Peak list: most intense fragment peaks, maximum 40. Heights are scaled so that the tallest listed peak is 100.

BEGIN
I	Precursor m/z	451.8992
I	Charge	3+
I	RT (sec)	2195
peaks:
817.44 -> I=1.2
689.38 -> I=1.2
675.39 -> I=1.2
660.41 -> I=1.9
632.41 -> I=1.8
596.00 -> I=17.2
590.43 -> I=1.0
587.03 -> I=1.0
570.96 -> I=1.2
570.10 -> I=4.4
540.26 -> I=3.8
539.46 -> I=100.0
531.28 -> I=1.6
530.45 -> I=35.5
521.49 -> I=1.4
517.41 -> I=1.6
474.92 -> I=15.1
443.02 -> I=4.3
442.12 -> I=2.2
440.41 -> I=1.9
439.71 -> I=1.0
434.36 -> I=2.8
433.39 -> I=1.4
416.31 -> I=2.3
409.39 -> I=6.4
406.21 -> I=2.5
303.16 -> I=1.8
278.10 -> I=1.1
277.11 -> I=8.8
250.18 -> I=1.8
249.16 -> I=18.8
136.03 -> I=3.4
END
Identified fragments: y9^2 (539.46); y9-18^2 (530.45); a2 (249.16); y10^2 (596.00); y8^2 (474.92); b2 (277.11); y7^2 (409.39); b3 (406.21); y3 (416.31); y7 (817.44)
Proposed peptide: YLEMGKDTLQR, 99%
Molecular formula: C58H96N16O19S
Calculated monoisotopic mass: 1352.6758 Da
Precursor mass error: -0.0 ppm
Matched intensity: 83%
Cleavages seen: 5 of 10
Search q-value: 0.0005
From protein: MHC class I antigen (SLA-2, A0A7R8RIF5)
Species: Sus scrofa
Measured neutral mass: 1352.676 Da

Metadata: Protease: trypsin. Instrument used: LTQ Orbitrap Velos. Fragmentation used: CID. The fragment scans are low resolution (about ±0.5 m/z).